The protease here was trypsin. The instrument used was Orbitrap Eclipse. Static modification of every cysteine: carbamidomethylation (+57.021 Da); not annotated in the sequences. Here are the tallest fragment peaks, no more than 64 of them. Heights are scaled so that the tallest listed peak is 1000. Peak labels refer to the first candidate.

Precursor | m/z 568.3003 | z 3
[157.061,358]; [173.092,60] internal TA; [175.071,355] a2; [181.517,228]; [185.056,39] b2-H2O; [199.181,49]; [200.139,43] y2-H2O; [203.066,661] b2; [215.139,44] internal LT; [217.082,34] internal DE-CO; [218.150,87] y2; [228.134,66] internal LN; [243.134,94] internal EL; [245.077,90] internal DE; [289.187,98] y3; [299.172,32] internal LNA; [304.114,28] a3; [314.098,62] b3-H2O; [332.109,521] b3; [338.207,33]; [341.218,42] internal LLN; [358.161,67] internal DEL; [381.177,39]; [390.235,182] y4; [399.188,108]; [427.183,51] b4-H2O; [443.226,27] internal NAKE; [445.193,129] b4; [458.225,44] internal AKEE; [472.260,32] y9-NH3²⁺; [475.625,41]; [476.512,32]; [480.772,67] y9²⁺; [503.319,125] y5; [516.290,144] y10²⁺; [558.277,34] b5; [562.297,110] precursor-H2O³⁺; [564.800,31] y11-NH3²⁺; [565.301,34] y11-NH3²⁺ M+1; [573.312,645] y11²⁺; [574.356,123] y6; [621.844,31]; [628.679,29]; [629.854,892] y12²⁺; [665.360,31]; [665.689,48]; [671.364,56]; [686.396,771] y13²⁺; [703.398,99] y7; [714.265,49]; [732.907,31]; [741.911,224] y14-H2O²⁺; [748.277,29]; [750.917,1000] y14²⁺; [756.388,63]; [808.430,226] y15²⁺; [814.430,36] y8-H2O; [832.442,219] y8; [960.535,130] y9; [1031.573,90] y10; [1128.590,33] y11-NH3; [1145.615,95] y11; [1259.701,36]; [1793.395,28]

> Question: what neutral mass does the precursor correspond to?
Neutral mass: 1701.879 Da; formula: (m/z − 1.00728) × 3.

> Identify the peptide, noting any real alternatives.
- SDELLNAKEEALTAAK [99%]

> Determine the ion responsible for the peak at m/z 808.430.
m/z 808.430 is labelled y15²⁺, which refers to the last 15 residues (DELLNAKEEALTAAK), charge 2+.

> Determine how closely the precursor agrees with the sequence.
The error is +0.3 ppm, given a calculated m/z of 568.3001.

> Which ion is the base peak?
m/z: 750.917 | Ion: y14²⁺ | Description: the last 14 residues (ELLNAKEEALTAAK), charge 2+